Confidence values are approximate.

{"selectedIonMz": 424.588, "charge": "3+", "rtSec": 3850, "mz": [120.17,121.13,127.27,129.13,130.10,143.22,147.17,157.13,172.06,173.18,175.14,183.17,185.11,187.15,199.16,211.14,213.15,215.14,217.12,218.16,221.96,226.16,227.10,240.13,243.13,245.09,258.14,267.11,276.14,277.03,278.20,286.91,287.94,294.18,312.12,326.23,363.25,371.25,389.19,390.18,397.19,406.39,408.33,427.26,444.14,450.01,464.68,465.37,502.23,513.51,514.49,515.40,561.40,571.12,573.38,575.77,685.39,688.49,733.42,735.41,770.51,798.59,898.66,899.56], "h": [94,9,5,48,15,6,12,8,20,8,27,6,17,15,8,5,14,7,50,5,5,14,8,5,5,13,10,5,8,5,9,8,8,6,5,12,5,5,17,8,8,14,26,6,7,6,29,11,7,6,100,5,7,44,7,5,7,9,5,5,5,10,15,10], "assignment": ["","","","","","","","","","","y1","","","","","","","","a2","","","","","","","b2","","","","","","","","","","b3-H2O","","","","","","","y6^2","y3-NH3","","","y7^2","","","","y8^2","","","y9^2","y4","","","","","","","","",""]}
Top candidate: MLVLLEEIRR (confidence 99%)
PTMs: none; Molecular formula: C56H102N16O15S; Monoisotopic mass: 1270.7431 Da; Matched intensity: 35%; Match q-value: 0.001; Order not shown by the fragments: L5-E6, E7-R9

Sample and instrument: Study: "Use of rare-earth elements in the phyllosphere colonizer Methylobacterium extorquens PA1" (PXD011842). Species of origin: Methylorubrum extorquens PA1. The sample: strain: PA1; material: bacterial cells. The sample was digested using trypsin. The mass spectrometer used was Orbitrap Fusion, with HCD as the fragmentation method. Fragment masses are of low resolution, good to about 0.5 m/z.